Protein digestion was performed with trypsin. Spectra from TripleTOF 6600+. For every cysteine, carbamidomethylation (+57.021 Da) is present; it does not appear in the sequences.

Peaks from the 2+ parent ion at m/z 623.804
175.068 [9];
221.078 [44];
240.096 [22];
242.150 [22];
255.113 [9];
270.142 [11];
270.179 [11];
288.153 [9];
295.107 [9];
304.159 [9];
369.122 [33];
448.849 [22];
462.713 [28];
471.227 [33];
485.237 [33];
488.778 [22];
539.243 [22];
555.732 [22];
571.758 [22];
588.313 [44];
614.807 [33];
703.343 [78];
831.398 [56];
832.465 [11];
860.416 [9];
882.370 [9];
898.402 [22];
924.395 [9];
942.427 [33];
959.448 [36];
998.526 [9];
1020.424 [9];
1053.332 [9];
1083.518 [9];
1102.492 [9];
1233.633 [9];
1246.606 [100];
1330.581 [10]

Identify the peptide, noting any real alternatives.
{"SSIQQDGLNER": "99%"}

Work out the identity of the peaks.
304.159	y_2
588.313	y_5
703.343	y_6
831.398	y_7
959.448	y_8
175.068	b_2
288.153	b_3
942.427	y_8-17
471.227	y_8-18^2
270.142	b_3-18
614.807	prec-18^2

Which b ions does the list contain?
b2 and b3.

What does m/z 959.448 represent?
The annotation at m/z 959.448 is y_8, which stands for the last 8 residues (QQDGLNER), charge 1+.

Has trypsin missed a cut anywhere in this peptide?
No missed sites.